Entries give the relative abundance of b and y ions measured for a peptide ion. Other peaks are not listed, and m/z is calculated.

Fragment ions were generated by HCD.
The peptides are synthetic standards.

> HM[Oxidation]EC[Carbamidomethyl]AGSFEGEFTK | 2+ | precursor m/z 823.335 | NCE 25
147.113 : 23 <y_1>
248.160 : 40 <y_2>
285.102 : 100 <b_2>
395.229 : 45 <y_3>
414.144 : 20 <b_3>
524.271 : 7 <y_4>
574.175 : 16 <b_4>
581.293 : 44 <y_5>
626.224 : 7 <b_11(2+)>
645.212 : 22 <b_5>
702.233 : 9 <b_6>
710.336 : 15 <y_6>
750.282 : 7 <b_13(2+)>
754.805 : 97 <y_13(2+)>
789.265 : 9 <b_7>
857.404 : 19 <y_7>
936.334 : 7 <b_8>
944.436 : 19 <y_8>
1001.457 : 44 <y_9>
1065.376 : 31 <b_9>
1072.495 : 25 <y_10>
1232.525 : 39 <y_11>
1251.441 : 47 <b_11>
1361.568 : 93 <y_12>
1398.509 : 23 <b_12>
1508.603 : 25 <y_13>

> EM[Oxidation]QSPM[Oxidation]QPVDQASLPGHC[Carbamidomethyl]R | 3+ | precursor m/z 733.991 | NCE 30
175.119 : 5 <y_1>
277.085 : 14 <b_2>
313.645 : 24 <y_5(2+)>
335.150 : 6 <y_2>
370.187 : 3 <y_6(2+)>
405.144 : 3 <b_3>
413.703 : 2 <y_7(2+)>
449.222 : 2 <y_8(2+)>
472.209 : 5 <y_3>
492.176 : 9 <b_4>
513.251 : 3 <y_9(2+)>
529.230 : 7 <y_4>
570.764 : 7 <y_10(2+)>
620.299 : 3 <y_11(2+)>
626.283 : 100 <y_5>
668.825 : 29 <y_12(2+)>
732.854 : 5 <y_13(2+)>
736.264 : 3 <b_6>
739.367 : 12 <y_6>
806.372 : 5 <y_14(2+)>
826.399 : 28 <y_7>
854.898 : 48 <y_15(2+)>
864.323 : 10 <b_7>
897.436 : 15 <y_8>
898.414 : 18 <y_16(2+)>
1025.495 : 14 <y_9>
1060.444 : 3 <b_9>
1140.521 : 16 <y_10>
1239.590 : 3 <y_11>
1336.643 : 20 <y_12>

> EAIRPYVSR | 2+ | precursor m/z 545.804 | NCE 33
175.119 : 40 <y_1>
201.087 : 16 <b_2>
262.151 : 5 <y_2>
311.171 : 7 <y_5(2+)>
314.171 : 2 <b_3>
361.219 : 5 <y_3>
389.222 : 4 <y_6(2+)>
445.764 : 7 <y_7(2+)>
470.272 : 21 <b_4>
481.283 : 45 <y_8(2+)>
524.283 : 6 <y_4>
621.336 : 100 <y_5>
730.388 : 12 <b_6>
829.457 : 17 <b_7>
916.489 : 20 <b_8>

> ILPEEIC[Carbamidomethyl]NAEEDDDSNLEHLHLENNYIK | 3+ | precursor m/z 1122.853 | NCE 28
147.113 : 8 <y_1>
227.175 : 33 <b_2>
260.197 : 11 <y_2>
423.260 : 5 <y_3>
537.303 : 8 <y_4>
582.313 : 17 <b_5>
640.841 : 15 <y_10(2+)>
651.346 : 19 <y_5>
695.397 : 15 <b_6>
705.362 : 10 <y_11(2+)>
780.389 : 14 <y_6>
862.442 : 25 <y_14(2+)>
893.473 : 18 <y_7>
919.955 : 21 <y_15(2+)>
977.469 : 17 <y_16(2+)>
1030.532 : 40 <y_8>
1034.982 : 23 <y_17(2+)>
1099.503 : 31 <y_18(2+)>
1143.616 : 13 <y_9>
1164.025 : 56 <y_19(2+)>
1199.543 : 37 <y_20(2+)>
1256.565 : 44 <y_21(2+)>
1280.675 : 14 <y_10>
1336.580 : 100 <y_22(2+)>
1393.122 : 46 <y_23(2+)>
1409.717 : 6 <y_11>
1522.165 : 12 <y_25(2+)>
1570.691 : 89 <y_26(2+)>
1723.876 : 9 <y_14>
1838.903 : 5 <y_15>

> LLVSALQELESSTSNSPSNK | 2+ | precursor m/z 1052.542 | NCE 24
147.113 : 16 <y_1>
227.175 : 42 <b_2>
261.156 : 8 <y_2>
326.244 : 20 <b_3>
413.276 : 9 <b_4>
445.241 : 100 <y_4>
484.313 : 34 <b_5>
532.273 : 40 <y_5>
597.397 : 25 <b_6>
646.315 : 14 <y_6>
725.456 : 18 <b_7>
733.348 : 31 <y_7>
834.395 : 23 <y_8>
854.498 : 37 <b_8>
889.924 : 10 <y_17(2+)>
921.427 : 33 <y_9>
967.582 : 19 <b_9>
996.000 : 12 <y_19(2+)>
1008.459 : 87 <y_10>
1096.625 : 25 <b_10>
1137.502 : 59 <y_11>
1183.657 : 17 <b_11>
1250.586 : 61 <y_12>
1379.629 : 46 <y_13>
1507.687 : 49 <y_14>
1620.771 : 25 <y_15>

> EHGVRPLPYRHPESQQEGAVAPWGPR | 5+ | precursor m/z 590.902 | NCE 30
212.103 : 1 <b_4(2+)>
226.122 : 1 <b_6(3+)>
267.109 : 4 <b_2>
272.172 : 2 <y_2>
306.666 : 43 <y_5(2+)>
329.193 : 13 <y_3>
342.185 : 7 <y_6(2+)>
395.222 : 1 <b_7(2+)>
515.273 : 23 <y_4>
523.608 : 1 <b_13(3+)>
552.618 : 1 <b_14(3+)>
584.299 : 1 <y_11(2+)>
595.304 : 12 <b_15(3+)>
603.331 : 3 <b_10(2+)>
612.325 : 100 <y_5>
637.991 : 18 <b_16(3+)>
671.860 : 7 <b_11(2+)>
681.005 : 14 <b_17(3+)>
683.362 : 31 <y_6>
689.005 : 5 <y_18(3+)>
700.012 : 70 <b_18(3+)>
723.691 : 21 <b_19(3+)>
756.714 : 1 <b_20(3+)>
782.431 : 12 <y_7>
784.908 : 5 <b_13(2+)>
804.892 : 1 <y_15(2+)>
828.424 : 4 <b_14(2+)>
853.468 : 2 <y_8>
892.453 : 14 <b_15(2+)>
910.489 : 6 <y_9>
956.482 : 6 <b_16(2+)>
1021.004 : 2 <b_17(2+)>
1039.532 : 1 <y_10>
1049.514 : 11 <b_18(2+)>
1085.033 : 16 <b_19(2+)>
1134.567 : 1 <b_20(2+)>

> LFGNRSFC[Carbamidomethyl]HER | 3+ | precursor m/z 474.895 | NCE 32
175.119 : 10 <y_1>
261.160 : 2 <b_2>
301.129 : 1 <y_4(2+)>
304.162 : 2 <y_2>
441.220 : 3 <y_3>
496.230 : 1 <y_7(2+)>
553.251 : 3 <y_8(2+)>
581.762 : 97 <y_9(2+)>
601.251 : 4 <y_4>
655.296 : 100 <y_10(2+)>
748.320 : 2 <y_5>
835.352 : 5 <y_6>

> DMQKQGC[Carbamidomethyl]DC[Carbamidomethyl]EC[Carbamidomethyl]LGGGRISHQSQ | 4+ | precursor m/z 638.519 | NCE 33
147.076 : 100 <y_1>
234.108 : 25 <y_2>
247.075 : 18 <b_2>
316.147 : 3 <b_5(2+)>
362.167 : 7 <y_3>
375.133 : 9 <b_3>
424.673 : 1 <b_7(2+)>
482.187 : 3 <b_8(2+)>
485.247 : 4 <y_9(2+)>
499.226 : 7 <y_4>
503.228 : 2 <b_4>
513.757 : 23 <y_10(2+)>
570.299 : 18 <y_11(2+)>
586.258 : 5 <y_5>
631.287 : 7 <b_5>
650.315 : 26 <y_12(2+)>
688.308 : 5 <b_6>
714.836 : 14 <y_13(2+)>
726.314 : 11 <y_19(3+)>
794.851 : 11 <y_14(2+)>
848.339 : 2 <b_7>
852.365 : 8 <y_15(2+)>
960.891 : 5 <y_17(2+)>
969.486 : 3 <y_9>
1026.508 : 13 <y_10>
1139.592 : 3 <y_11>

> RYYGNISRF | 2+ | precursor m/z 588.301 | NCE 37
166.086 : 16 <y_1>
270.632 : 1 <b_4(2+)>
320.172 : 7 <b_2>
322.187 : 7 <y_2>
327.653 : 2 <b_5(2+)>
409.219 : 7 <y_3>
427.711 : 4 <b_7(2+)>
483.235 : 13 <b_3>
505.762 : 54 <b_8(2+)>
522.303 : 6 <y_4>
540.257 : 19 <b_4>
636.346 : 5 <y_5>
654.299 : 100 <b_5>
693.368 : 30 <y_6>
767.383 : 35 <b_6>
854.416 : 40 <b_7>
856.431 : 57 <y_7>
1019.495 : 49 <y_8>

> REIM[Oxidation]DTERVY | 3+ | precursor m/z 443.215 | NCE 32
182.081 : 35 <y_1>
273.639 : 4 <b_4(2+)>
281.150 : 3 <y_2>
286.151 : 38 <b_2>
399.235 : 100 <b_3>
437.251 : 18 <y_3>
524.248 : 10 <b_8(2+)>
546.270 : 15 <b_4>
566.293 : 50 <y_4>
661.297 : 10 <b_5>
667.341 : 25 <y_5>
782.368 : 31 <y_6>